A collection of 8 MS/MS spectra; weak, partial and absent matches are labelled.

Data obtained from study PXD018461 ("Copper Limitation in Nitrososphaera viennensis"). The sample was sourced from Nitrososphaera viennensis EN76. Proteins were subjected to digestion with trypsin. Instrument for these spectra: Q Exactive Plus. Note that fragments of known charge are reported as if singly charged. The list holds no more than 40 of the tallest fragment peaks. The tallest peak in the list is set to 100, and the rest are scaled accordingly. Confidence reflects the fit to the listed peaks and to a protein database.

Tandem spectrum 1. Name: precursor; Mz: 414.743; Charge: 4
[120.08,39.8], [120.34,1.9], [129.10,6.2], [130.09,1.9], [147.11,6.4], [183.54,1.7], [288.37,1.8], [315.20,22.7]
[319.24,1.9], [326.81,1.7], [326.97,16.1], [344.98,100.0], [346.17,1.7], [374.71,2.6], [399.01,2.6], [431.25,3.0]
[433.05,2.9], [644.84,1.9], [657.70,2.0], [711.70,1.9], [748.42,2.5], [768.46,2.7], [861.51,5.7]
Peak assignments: {"120.08": "imm. F", "129.10": "y1-H2O", "130.09": "y1-NH3", "147.11": "y1", "315.20": "y3", "374.71": "b6++", "431.25": "b7++", "748.42": "b6", "861.51": "b7"}
Possible peptides:
1. HRVNLQLHFPVPAK (high, 90%)

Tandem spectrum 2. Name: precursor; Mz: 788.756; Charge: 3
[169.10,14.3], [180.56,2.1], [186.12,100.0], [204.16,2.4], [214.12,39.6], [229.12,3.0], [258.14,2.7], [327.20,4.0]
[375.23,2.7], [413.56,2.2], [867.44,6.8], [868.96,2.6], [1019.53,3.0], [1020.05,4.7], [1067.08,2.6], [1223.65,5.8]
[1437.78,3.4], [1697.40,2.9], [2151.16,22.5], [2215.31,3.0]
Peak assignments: {"186.12": "a2", "214.12": "b2", "229.12": "int(LD)", "258.14": "y2-H2O", "327.20": "b3", "375.23": "y3", "867.44": "y7", "1019.53": "y18++", "1067.08": "y19-H2O++", "1223.65": "y10", "1437.78": "y12", "2151.16": "y19"}
Possible peptides:
1. NVLDSVIDATLKEVSLEYVEK (high, 90%)

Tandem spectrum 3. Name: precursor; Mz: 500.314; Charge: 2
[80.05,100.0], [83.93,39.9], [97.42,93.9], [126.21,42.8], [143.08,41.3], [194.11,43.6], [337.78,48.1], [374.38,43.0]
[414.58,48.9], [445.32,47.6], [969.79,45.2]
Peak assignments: {"143.08": "b2", "445.32": "y4"}
Possible peptides:
1. AAEVALGKLK (low, 60%)

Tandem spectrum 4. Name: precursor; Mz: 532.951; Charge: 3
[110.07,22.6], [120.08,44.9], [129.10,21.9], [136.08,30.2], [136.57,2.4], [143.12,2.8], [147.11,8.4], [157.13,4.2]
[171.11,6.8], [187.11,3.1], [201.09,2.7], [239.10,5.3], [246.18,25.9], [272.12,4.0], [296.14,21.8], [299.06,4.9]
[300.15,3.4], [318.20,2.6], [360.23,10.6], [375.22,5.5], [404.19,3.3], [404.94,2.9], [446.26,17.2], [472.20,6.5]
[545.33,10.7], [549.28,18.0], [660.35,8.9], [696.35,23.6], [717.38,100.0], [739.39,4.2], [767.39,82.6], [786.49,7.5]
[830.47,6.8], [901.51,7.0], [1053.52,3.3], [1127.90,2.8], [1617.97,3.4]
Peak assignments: {"110.07": "imm. H", "120.08": "imm. F", "129.10": "y1-H2O", "143.12": "int(IG-CO)", "147.11": "y1", "171.11": "int(IG)", "201.09": "int(AE)", "246.18": "y2", "272.12": "int(GDV)", "296.14": "b3", "300.15": "int(VAE)", "375.22": "y3", "446.26": "y4", "545.33": "y5", "549.28": "b6", "660.35": "y6", "696.35": "b7", "717.38": "y7", "739.39": "y15-H2O++", "767.39": "b8", "830.47": "y8", "901.51": "y9"}
Possible peptides:
1. TGHPGVFAIGDVAEVK (very high, 99%)

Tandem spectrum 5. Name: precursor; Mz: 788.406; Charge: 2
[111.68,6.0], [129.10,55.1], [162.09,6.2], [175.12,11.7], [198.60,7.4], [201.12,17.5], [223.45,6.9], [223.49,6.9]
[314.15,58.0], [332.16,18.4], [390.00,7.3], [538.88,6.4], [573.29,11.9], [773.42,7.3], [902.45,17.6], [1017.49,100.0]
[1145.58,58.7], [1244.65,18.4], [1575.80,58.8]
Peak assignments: {"175.12": "y1", "201.12": "b2", "314.15": "b3-H2O", "332.16": "b3", "573.29": "y9++", "773.42": "y6", "902.45": "y7", "1017.49": "y8", "1145.58": "y9", "1244.65": "y10"}
Possible peptides:
1. LSMVKDELEEVQR (very high, 99%)

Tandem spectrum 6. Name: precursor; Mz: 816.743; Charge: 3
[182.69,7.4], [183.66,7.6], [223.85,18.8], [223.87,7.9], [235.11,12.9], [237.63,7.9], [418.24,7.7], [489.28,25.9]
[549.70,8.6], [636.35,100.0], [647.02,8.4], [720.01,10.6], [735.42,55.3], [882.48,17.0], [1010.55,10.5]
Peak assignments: {"235.11": "a2", "418.24": "y4", "489.28": "y5", "636.35": "y6", "735.42": "y7", "882.48": "y8", "1010.55": "y9"}
Possible peptides:
1. FDQNSEIAKYLEQFVFAAATR (high, 90%)

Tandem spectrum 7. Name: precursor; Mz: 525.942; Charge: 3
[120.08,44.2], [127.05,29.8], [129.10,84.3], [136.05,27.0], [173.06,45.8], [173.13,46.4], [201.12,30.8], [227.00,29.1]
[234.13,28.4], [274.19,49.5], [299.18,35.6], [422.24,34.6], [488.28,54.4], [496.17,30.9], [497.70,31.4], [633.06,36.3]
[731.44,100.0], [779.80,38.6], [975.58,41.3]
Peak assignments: {"120.08": "imm. F", "173.06": "b2", "173.13": "int(SL-CO)", "201.12": "int(SL)", "274.19": "y2", "488.28": "y8++", "731.44": "y6", "975.58": "y8"}
Possible peptides:
1. DGNSLNPFSIKEVR (high, 90%)

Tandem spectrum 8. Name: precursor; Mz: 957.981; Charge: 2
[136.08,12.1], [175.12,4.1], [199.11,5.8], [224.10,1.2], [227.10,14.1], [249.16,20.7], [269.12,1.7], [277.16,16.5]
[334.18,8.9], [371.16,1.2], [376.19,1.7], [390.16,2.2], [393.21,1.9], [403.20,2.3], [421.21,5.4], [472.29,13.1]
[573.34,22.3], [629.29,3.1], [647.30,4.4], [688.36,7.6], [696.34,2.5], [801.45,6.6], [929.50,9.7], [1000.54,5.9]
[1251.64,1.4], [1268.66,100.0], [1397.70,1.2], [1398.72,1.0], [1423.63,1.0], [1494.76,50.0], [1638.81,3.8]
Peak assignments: {"136.08": "imm. Y", "175.12": "y1", "199.11": "int(TP)", "227.10": "int(PE)", "249.16": "a2", "269.12": "int(PGN)", "277.16": "b2", "334.18": "b3", "371.16": "int(GSPE)", "393.21": "a4", "403.20": "b4-H2O", "421.21": "b4", "472.29": "y4", "573.34": "y5", "629.29": "b6-H2O", "647.30": "b6", "688.36": "y6", "801.45": "y7", "929.50": "y8", "1000.54": "y9", "1251.64": "y12-NH3", "1268.66": "y12", "1397.70": "y13", "1494.76": "y14", "1638.81": "y16"}
Possible peptides:
1. YLGSPEPGNAQLDTPSLR (very high, 99%)